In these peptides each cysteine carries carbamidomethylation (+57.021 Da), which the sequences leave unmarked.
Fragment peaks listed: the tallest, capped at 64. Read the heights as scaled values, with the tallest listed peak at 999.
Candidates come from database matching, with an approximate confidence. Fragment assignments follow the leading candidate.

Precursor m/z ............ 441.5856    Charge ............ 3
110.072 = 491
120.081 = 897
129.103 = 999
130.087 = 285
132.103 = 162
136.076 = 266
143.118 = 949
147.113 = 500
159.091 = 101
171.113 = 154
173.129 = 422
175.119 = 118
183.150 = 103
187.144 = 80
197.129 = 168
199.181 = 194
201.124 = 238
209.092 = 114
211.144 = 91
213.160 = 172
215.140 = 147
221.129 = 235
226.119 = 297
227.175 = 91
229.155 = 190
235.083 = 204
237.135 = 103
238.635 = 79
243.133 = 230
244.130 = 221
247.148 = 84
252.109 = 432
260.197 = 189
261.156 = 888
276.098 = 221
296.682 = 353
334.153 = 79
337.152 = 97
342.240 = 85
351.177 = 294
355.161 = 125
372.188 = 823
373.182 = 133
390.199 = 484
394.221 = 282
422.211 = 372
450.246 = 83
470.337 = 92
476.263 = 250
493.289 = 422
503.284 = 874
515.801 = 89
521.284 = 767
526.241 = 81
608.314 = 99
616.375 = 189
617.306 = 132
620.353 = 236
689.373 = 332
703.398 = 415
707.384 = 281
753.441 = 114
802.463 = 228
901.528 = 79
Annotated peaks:
m/z 147.113: y(1)
m/z 261.156: y(2)
m/z 390.199: y(3)
m/z 503.284: y(4)
m/z 703.398: y(6)
m/z 802.463: y(7)
m/z 901.528: y(8)
m/z 171.113: b(2)
m/z 422.211: b(4)
m/z 521.284: b(5)
m/z 620.353: b(6)
m/z 707.384: b(7)
m/z 129.103: y(1)-H2O
m/z 130.087: y(1)-NH3
m/z 244.130: y(2)-NH3
m/z 372.188: y(3)-H2O
m/z 689.373: b(7)-H2O
m/z 143.118: a(2)
m/z 394.221: a(4)
m/z 493.289: a(5)
m/z 173.129: int(SL-CO)
m/z 199.181: int(LI-CO)
m/z 201.124: int(SL)
m/z 215.140: int(IE-CO)
m/z 227.175: int(LI)
m/z 237.135: int(HV)
m/z 243.133: int(IE)
m/z 252.109: int(NH)
m/z 351.177: int(NHV)
m/z 450.246: int(NHVV)
m/z 110.072: H immonium
Match: GLNHVVSLIENK (99%)
PTMs: none; Monoisotopic mass: 1321.7354 Da; Matched intensity: 68%; Bonds covered: 9 of 11; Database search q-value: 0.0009; Species: Saccharomyces cerevisiae; Measured neutral mass: 1321.735 Da; Residues whose order the peaks leave open: G1-L2, N3-H4

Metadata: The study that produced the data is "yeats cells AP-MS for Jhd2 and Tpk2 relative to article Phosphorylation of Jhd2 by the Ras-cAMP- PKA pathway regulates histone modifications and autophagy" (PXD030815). Species: Saccharomyces cerevisiae. Digestion enzyme: trypsin. The spectra come from Q Exactive HF, and fragmentation was by HCD.